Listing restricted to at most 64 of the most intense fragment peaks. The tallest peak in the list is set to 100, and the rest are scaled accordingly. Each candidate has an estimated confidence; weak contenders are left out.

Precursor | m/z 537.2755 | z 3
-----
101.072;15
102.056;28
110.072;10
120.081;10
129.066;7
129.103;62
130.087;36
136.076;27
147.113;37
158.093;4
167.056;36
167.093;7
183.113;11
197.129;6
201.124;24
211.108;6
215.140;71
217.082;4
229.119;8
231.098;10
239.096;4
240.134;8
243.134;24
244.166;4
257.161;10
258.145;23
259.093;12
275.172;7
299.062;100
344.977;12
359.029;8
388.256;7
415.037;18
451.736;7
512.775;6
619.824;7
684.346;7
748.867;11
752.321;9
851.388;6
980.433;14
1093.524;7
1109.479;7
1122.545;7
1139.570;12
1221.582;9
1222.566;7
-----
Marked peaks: y1 +K 147.113, y2 +Q 275.172, y3 +L 388.256, y8 2+ 512.775, y9 +N[Deamidated] 1139.570, y10 2+ +V 619.824, y11 2+ +E 684.346, y12 2+ +E 748.867, b2 +LE 243.134, b10 1222.566, y1-H2O 129.103, y1-NH3 130.087, y2-H2O 257.161, y2-NH3 258.145, y9-NH3 1122.545, a2 215.140, Imm-Q 101.072, Imm-E 102.056, Imm-Y 136.076
Putative peptide: LEEVN[Deamidated]TYRTDLQK
Est. probability: 98%
Alternative assignments: none
Calculated monoisotopic mass: 1608.7995 Da; Share of listed intensity explained: 52%; Bond coverage: 8 of 12; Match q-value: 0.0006; Protein: Apolipoprotein A-IV (APOA4, F6RZ27); Position in protein: 69-81; Precursor neutral mass: 1608.805 Da

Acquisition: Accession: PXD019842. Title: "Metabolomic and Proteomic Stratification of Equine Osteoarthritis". The sample was sourced from Equus caballus. Synovial fluid from horses with varying osteoarthritis severity was analysed by label-free proteomics, both native and after ProteoMiner depletion. The study aims to find protein markers that stratify osteoarthritis severity. Sample conditions: material: synovial fluid; extract: ProteoMiner depleted. Peptides were generated by digestion with trypsin. Acquisition instrument: Q Exactive.